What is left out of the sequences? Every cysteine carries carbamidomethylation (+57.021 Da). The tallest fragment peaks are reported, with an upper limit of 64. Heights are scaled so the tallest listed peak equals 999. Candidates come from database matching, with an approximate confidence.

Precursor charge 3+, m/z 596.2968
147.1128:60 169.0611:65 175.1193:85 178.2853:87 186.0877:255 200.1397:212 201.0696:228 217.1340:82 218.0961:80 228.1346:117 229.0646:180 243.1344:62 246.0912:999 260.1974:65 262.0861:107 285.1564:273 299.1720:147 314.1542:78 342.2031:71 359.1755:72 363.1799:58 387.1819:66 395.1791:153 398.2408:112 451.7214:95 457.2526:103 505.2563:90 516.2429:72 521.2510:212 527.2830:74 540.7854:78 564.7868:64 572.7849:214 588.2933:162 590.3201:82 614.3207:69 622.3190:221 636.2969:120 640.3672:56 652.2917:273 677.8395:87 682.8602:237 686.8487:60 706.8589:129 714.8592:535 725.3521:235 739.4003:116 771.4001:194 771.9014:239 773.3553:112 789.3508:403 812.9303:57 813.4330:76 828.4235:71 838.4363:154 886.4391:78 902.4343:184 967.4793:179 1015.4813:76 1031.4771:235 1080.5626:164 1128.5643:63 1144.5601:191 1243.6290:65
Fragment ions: y1 (175.12); y5 (521.25); y6 (652.29); y7 (789.35); y7²⁺ (395.18); y8 (902.43); y8²⁺ (451.72); y9 (1031.48); y9²⁺ (516.24); y10 (1144.56); y10²⁺ (572.78); y11 (1243.63); y11²⁺ (622.32); y13²⁺ (714.86); y14²⁺ (771.40); y15²⁺ (828.42); b2 (246.09); b3 (359.18); y5-CH4SO (457.25); y6-CH4SO (588.29); y7-CH4SO (725.35); y7-CH4SO²⁺ (363.18); y8-CH4SO (838.44); y9-CH4SO (967.48); y10-CH4SO (1080.56); y10-CH4SO²⁺ (540.79); y11-CH4SO²⁺ (590.32); y12-NH3²⁺ (677.84); y13-CH4SO²⁺ (682.86); y14-CH4SO²⁺ (739.40); b2-NH3 (229.06); a2 (218.10); internal GQ (186.09); internal NI-CO (200.14); internal NI (228.13); internal LE (243.13); internal NIG (285.16); internal IGQ (299.17); internal VLE (342.20); internal IGQV (398.24); y14²⁺ M+1 (771.90)
Best match: MNIGQVLELHMGM[+15.9949]AAR [0.80] / MNIGQVLELHM[+15.9949]GMAAR [0.20]
The fragments leave the site open.

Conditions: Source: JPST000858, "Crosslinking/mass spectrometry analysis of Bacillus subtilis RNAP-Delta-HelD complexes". Crosslinking mass spectrometry was used to probe how binding of the delta subunit and HelD reshapes Bacillus subtilis RNA polymerase. RNAP purified from a helD/rpoE deletion strain was assembled alone, with delta, with HelD, or with both. Each complex was crosslinked with sulfo-SDA and analysed unfractionated and as size-exclusion fractions enriched for crosslinked peptides. Experimental condition: organism: Bacillus subtilis; material: purified RNA polymerase complex; genotype: RNAP from helD and rpoE (delta) deletion strain; treatment: delta added; extract: unfractionated digest (10%). The protease used was trypsin. Instrument: Orbitrap Fusion Lumos.